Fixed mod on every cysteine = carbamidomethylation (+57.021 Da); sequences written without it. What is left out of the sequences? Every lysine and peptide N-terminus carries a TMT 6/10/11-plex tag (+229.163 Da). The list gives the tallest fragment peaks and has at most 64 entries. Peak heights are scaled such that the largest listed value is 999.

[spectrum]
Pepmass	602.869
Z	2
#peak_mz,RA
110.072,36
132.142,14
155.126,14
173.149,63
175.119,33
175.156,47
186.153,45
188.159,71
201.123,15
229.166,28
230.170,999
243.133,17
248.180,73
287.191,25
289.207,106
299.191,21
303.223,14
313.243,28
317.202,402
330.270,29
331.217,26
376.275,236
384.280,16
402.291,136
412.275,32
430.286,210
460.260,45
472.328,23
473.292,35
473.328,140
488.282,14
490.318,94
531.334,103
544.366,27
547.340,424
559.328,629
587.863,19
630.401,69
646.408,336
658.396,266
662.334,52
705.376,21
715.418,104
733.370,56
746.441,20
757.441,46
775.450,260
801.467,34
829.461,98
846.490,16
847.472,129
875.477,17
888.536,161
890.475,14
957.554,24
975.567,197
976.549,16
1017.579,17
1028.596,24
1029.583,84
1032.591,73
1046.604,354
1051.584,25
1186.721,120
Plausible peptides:
- SIEVGNK 99%
Chemical formula: C47[13C]8H95N11[15N]2O16; Calculated mass: 1203.7229 Da; Cleavages seen: 6 of 6; Order not fixed by the main ion series: none
Marked peaks: {"376.275": "y1", "490.318": "y2", "547.340": "y3", "646.408": "y4", "775.450": "y5", "888.536": "y6", "317.202": "b1", "430.286": "b2", "559.328": "b3", "658.396": "b4", "715.418": "b5", "829.461": "b6", "473.292": "y2-NH3", "757.441": "y5-H2O", "412.275": "b2-H2O", "289.207": "a1", "402.291": "a2", "531.334": "a3", "630.401": "a4", "801.467": "a6", "243.133": "int(IE)", "230.170": "tag ion"}

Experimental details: This one is from Staphylococcus aureus. Cells or lysate treated with ticagrelor doses, heated across a temperature range; soluble protein collected, processed by modified SP3, trypsin-digested, TMT-labelled, analysed by shotgun LC-MS/MS on a Q Exactive Orbitrap. Digestion protease: trypsin. The measurements were made on Q Exactive.